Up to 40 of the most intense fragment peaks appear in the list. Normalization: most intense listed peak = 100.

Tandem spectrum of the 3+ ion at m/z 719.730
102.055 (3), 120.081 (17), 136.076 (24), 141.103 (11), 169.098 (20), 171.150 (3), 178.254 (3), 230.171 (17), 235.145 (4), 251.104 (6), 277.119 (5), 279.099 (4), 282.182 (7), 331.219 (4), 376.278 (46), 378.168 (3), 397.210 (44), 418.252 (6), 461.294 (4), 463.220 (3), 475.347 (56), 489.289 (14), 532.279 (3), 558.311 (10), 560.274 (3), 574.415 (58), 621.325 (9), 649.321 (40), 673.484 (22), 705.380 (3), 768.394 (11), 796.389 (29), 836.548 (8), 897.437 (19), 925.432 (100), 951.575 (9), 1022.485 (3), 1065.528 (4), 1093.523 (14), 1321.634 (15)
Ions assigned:
376.278: y1 +K(tmt)
475.347: y2 +V
574.415: y3 +V
673.484: y4 +V
836.548: y5 +Y
951.575: y6 +D
331.219: b1 +(tmt)-T
418.252: b2 +S
489.289: b3 +A
649.321: b4 +C(cam)
796.389: b5 +F
925.432: b6 +E
1022.485: b7 +P
1093.523: b8 +A
1321.634: b10 +LD
461.294: a3
621.325: a4
768.394: a5
897.437: a6
1065.528: a8
141.103: PA-CO internal
169.098: PA internal
251.104: DY-CO internal
277.119: FE internal
279.099: DY internal
282.182: PAL internal
378.168: DYV internal
397.210: PALD internal
463.220: ALDY internal
560.274: PALDY internal
102.055: imm. E
120.081: imm. F
136.076: imm. Y
230.171: cleaved tag
First choice: (tmt)-TSAC(cam)FEPALDYVVVK(tmt)
Probability: 99%
PTMs: a TMT 6/10/11-plex tag on the N-terminus, carbamidomethylation on C4 and a TMT 6/10/11-plex tag on K15 | Theoretical neutral mass: 2156.1593 Da | Share of listed intensity explained: 96% | Backbone bonds with an ion: 14 of 14 | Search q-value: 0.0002 | Order taken from the database: none

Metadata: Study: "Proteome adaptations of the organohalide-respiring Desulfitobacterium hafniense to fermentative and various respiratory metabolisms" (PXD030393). Organism(s): Desulfitobacterium hafniense DCB-2. Desulfitobacterium hafniense strain DCB-2 was grown in six conditions (pyruvate fermentation and five respiratory combinations of electron donors: pyruvate, lactate, H2; and acceptors: fumarate, the organohalide 3-chloro-4-hydroxyphenylacetate) to identify proteins linked to each energy metabolism. Triplicate cultures (18 samples) were split over two TMT10plex sets with a pooled bridge channel, each set fractionated into 12 OFF-Gel fractions. Sample details: strain: DCB-2; material: cells; extract: OFF-Gel peptide fraction; fraction: 02. Protein cleavage by trypsin. Precursors were fragmented using HCD; instrument: Orbitrap Fusion Lumos.